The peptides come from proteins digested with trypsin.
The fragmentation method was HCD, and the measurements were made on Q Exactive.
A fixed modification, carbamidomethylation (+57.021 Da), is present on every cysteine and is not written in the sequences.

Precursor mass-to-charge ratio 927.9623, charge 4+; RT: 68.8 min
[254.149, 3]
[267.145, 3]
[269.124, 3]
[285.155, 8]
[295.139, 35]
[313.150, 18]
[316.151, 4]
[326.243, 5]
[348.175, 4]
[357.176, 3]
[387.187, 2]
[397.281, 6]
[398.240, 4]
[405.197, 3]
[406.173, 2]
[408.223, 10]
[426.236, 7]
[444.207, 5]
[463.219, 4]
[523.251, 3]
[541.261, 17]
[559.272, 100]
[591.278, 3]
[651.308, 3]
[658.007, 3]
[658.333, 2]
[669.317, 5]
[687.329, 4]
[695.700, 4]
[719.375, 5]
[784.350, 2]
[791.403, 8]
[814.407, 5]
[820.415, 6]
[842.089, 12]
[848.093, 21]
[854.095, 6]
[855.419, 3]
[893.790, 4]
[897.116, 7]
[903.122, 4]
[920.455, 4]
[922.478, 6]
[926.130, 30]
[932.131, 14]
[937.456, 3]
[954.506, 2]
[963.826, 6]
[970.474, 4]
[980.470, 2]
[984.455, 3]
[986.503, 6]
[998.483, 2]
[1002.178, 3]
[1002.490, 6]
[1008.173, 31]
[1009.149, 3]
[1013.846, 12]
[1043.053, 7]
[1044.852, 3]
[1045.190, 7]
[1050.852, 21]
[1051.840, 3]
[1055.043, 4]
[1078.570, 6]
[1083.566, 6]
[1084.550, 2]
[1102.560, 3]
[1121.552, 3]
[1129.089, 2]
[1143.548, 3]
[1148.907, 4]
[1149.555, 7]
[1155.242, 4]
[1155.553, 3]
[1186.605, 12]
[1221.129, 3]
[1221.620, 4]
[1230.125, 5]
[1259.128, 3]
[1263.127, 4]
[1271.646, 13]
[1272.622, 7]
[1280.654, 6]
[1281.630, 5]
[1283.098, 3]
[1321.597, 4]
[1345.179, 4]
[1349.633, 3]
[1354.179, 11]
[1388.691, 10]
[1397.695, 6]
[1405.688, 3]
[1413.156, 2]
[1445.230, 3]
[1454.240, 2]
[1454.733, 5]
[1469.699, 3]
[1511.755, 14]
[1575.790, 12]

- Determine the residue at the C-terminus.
  Aspartate (D).

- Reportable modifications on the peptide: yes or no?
  No, there is none to report.

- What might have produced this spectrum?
  VLLALFCHEPCRPLHQLATDSTFSLDQPGGTLD
Estimated probability: 0.99
Other contenders: -

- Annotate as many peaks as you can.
  313.150 int(PGGT), 316.151 int(SLD), 326.243 b3, 348.175 y3, 357.176 int(LDQ), 387.187 y4-H2O, 397.281 b4, 405.197 y4, 426.236 int(PGGTL), 444.207 y5-H2O, 463.219 int(FSLD), 541.261 y6-H2O, 559.272 y6, 658.007 b16³⁺, 669.317 y7-H2O, 687.329 y7, 695.700 b17³⁺, 719.375 b18³⁺, 784.350 y8-H2O, 791.403 b20³⁺, 820.415 b21³⁺, 854.095 b22³⁺, 903.122 b23³⁺, 922.478 b15²⁺, 932.131 b24³⁺, 954.506 b8, 984.455 y10-H2O, 986.503 b16²⁺, 1002.490 y10, 1008.173 b26³⁺, 1043.053 b17²⁺, 1050.852 b27³⁺, 1078.570 b18²⁺, 1083.566 b9, 1129.089 b19²⁺, 1149.555 y11, 1186.605 b20²⁺, 1221.129 b21-H2O²⁺, 1221.620 b21-NH3²⁺, 1230.125 b21²⁺, 1271.646 b22-H2O²⁺, 1280.654 b22²⁺, 1345.179 b23-H2O²⁺, 1354.179 b23²⁺, 1388.691 b24-H2O²⁺, 1397.695 b24²⁺, 1445.230 b25-H2O²⁺, 1454.240 b25²⁺, 1454.733 b25²⁺ iso1, 1511.755 b26²⁺, 1575.790 b27²⁺

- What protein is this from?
  Transcription intermediary factor 1-beta (TRIM28, Q13263), residues 707 to 739.